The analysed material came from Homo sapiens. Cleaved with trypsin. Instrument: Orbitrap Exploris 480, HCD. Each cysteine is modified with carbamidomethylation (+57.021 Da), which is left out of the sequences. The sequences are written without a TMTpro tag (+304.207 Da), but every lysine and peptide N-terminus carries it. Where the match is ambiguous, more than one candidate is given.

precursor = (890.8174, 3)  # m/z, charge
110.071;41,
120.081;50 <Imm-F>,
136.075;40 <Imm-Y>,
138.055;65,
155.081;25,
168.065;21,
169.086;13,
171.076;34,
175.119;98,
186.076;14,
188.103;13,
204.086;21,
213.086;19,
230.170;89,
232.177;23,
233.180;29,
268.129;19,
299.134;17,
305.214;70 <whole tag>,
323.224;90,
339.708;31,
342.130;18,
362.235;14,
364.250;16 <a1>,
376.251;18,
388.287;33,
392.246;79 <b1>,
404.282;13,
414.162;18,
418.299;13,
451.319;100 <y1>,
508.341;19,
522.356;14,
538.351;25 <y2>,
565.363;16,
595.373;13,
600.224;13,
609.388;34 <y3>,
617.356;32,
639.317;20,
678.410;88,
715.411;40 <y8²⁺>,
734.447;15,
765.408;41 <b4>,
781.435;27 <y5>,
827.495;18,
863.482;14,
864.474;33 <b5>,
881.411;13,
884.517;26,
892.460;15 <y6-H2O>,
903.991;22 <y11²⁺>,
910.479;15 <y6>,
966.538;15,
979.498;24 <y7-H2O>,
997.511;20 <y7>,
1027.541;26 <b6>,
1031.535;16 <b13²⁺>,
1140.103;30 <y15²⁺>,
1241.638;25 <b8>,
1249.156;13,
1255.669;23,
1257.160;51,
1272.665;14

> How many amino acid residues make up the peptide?
Residue count: 16.

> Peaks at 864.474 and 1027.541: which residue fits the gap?
The residue mass of tyrosine (Y) is 163.063, which matches the gap of 163.067.

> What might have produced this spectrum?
{"SPFEVYVDKSQ(+0.98)GDASK": "99%"}

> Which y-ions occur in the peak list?
y1, y2, y3, y5, y6, y7, y8, y11 and y15.